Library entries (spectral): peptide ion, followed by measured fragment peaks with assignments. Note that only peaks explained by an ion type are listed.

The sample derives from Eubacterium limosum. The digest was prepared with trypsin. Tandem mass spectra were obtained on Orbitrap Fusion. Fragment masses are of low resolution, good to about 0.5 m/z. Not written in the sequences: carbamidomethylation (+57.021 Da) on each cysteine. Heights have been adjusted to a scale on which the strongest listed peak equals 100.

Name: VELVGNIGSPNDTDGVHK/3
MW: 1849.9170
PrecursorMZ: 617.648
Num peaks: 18
201.1 7 a2
229.1 11 b2
342.1 8 b3
413.3 5 a4
441.2 5 b4
442.2 2 b4 iso1
491.6 5 y9 2+
535.4 7 y10 2+
541.8 9 y16 3+
563.8 18 y11 2+
595.2 3 b6-NH3
677.3 5 y13 2+
705.9 54 y14 2+
725.5 4 b7
755.5 34 y15 2+
803.0 3 y16-H2O 2+
812.0 100 y16 2+
876.6 5 y17 2+
Estimated probability: 0.99

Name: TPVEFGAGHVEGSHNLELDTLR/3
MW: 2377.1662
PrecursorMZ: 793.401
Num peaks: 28
280.2 6 b3-H2O
298.1 6 b3
389.2 19 y3
427.2 9 b4
617.4 10 y5
627.9 17 y11 2+
651.6 14 y18 3+
727.6 36 y20 3+
746.4 13 y6
760.0 40 y21 3+
810.5 9 y14 2+
839.1 34 y15 2+
859.5 10 y7
860.5 5 y7 iso1
874.6 15 y16 2+
896.5 6 b9
903.0 79 y17 2+
937.9 9 b18 2+
973.5 15 y8
974.6 7 y8 iso1
976.6 100 y18 2+
995.6 26 b10 or b19 2+
1032.1 21 y19-H2O 2+
1041.2 57 y19 2+
1090.7 35 y20 2+
1124.6 9 b11
1254.6 6 y11
1383.6 5 y12
Estimated probability: 0.99

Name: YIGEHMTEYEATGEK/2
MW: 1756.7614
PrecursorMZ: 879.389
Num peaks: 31
249.2 10 a2
306.3 17 a3
333.2 6 y3
416.4 7 y4-H2O
434.3 13 y4
463.4 7 b4
505.3 20 y5
600.4 9 b5
616.3 6 y6-H2O
634.3 13 y6
648.7 58 y11 2+
731.5 42 b6
741.5 100 y13 2+
797.8 65 y7 or y14 2+
832.6 15 b7
833.6 9 b7 iso1
926.6 29 y8
961.7 26 b8
1027.5 81 y9
1028.4 12 y9 iso1
1141.6 11 y10-NH3
1158.5 72 y10
1253.6 10 b10
1277.8 9 y11-H2O
1295.7 46 y11
1296.8 27 y11 iso1
1324.5 7 b11
1481.8 20 y13
1482.7 30 b13
1483.8 9 b13 iso1
1611.9 21 b14
Estimated probability: 0.99

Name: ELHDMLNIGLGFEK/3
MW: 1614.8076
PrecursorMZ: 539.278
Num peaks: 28
382.4 13 y7 2+
423.3 4 y3
427.4 11 b7 2+
439.4 11 y8 2+
474.7 11 b8-H2O 2+
480.3 45 y4
481.3 10 y4 iso1
483.9 53 b8 2+
512.3 11 b9 2+
569.0 16 b10 2+
593.3 18 y5
594.4 7 y5 iso1
608.3 2 b5-H2O
650.4 100 y6
651.3 32 y6 iso1
721.4 2 b6-H2O
739.4 7 b6
740.4 4 b6 iso1
763.4 12 y7
764.4 5 y7 iso1
835.3 9 b7-H2O
853.4 24 b7
854.3 10 b7 iso1
877.5 5 y8
878.4 2 y8 iso1
966.5 2 b8
1023.4 4 b9
1024.5 2 b9 iso1
Estimated probability: 0.99

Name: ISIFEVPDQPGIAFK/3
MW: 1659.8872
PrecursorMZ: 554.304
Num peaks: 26
201.1 2 b2
294.2 2 y2
316.8 18 y6 2+
365.2 4 y3
477.8 11 y9-H2O 2+
487.0 100 y9 2+
515.4 22 b9 2+
528.0 15 y10-NH3 2+
535.3 2 y5
536.5 58 y10 2+
590.3 17 b5
591.3 5 b5 iso1
600.8 2 y11 2+
632.4 33 y6
633.4 12 y6 iso1
648.8 2 b12 2+
671.3 16 b6-H2O
672.4 6 b6-H2O iso1
674.4 4 y12 2+
689.3 32 b6
690.3 11 b6 iso1
730.9 2 y13 2+
757.9 2 b14 2+
972.4 5 y9
973.4 2 y9 iso1
1029.5 4 b9
Estimated probability: 0.99